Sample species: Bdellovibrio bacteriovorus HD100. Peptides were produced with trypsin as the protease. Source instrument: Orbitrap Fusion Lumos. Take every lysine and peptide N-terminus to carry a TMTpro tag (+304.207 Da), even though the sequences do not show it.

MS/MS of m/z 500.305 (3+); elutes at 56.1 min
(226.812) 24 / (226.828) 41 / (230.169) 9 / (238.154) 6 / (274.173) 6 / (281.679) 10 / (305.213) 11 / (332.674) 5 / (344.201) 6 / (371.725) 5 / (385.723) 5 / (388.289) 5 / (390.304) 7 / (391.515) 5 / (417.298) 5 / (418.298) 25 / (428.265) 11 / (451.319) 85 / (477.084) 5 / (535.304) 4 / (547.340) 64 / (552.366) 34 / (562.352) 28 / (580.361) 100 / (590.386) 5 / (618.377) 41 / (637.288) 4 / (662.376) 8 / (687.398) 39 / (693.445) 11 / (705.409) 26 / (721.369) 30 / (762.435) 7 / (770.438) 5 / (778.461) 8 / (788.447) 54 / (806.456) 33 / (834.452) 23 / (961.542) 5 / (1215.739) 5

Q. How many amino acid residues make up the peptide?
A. Peptide length = 8 residues.

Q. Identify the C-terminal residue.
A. K, lysine.

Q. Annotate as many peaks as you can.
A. y(2)-H2O²⁺ 281.679 | tag ion 305.213 | a(1) 390.304 | b(1) 418.298 | y(1) 451.319 | b(2) 547.340 | y(2)-H2O 562.352 | y(2) 580.361 | a(3) 590.386 | b(3) 618.377 | b(4)-H2O 687.398 | y(3) 693.445 | b(4) 705.409 | a(5) 778.461 | b(5)-H2O 788.447 | b(5) 806.456

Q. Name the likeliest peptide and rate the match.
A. IEASTIEK (99%)

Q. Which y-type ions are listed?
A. y1, y2 and y3.

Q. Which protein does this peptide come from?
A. Uncharacterized protein (Bd2490, Q6MKB5), residues 4 to 11.

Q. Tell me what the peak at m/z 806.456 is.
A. At m/z 806.456 the ion is b(5), which denotes the first 5 residues (IEAST), charge 1+.